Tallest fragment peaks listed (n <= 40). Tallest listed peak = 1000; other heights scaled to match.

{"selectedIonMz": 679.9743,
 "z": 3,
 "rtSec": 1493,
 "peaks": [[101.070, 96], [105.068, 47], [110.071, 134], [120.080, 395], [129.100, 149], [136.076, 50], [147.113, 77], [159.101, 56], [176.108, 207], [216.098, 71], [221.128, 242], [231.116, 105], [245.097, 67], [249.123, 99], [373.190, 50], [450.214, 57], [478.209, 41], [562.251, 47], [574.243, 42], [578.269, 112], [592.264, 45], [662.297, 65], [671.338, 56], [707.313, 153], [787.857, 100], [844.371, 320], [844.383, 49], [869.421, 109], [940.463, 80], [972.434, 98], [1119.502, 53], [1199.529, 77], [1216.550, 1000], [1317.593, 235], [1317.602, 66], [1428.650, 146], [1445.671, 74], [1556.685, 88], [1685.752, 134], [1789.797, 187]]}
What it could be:
1. FTSQEQTPFQHEQGMSR [99%]
Mods: none | Molecular formula: C86H128N26O30S | Theoretical neutral mass: 2036.9010 Da | Precursor error: +0.0 ppm | Share of listed intensity explained: 71% | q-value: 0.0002 | Observed mass: 2036.901 Da
Peak assignments:
ion	m/z
y(4)	450.214
y(5) +Q	578.269
y(6) +E	707.313
y(7) +H	844.371
y(8) +Q	972.434
y(9) +F	1119.502
y(10) +P	1216.550
y(11) +T	1317.602
y(12) +Q	1445.671
y(13)++ +E	787.857
y(15) +SQ	1789.797
b(2) +FT	249.123
y(8)-NH3++	478.209
y(10)-NH3	1199.529
y(13)-H2O	1556.685
y(14)-NH3	1685.752
b(2)-H2O	231.116
a(2)	221.128
SQ internal	216.098
PFQ internal	373.190
Imm-Q	101.070
Imm-H	110.071
Imm-F	120.080

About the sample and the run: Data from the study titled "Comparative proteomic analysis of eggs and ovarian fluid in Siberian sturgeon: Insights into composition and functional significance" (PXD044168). The origin of the sample is Acipenser baerii. The protein sample was treated with trypsin for digestion. Instrument used: Orbitrap Exploris 480.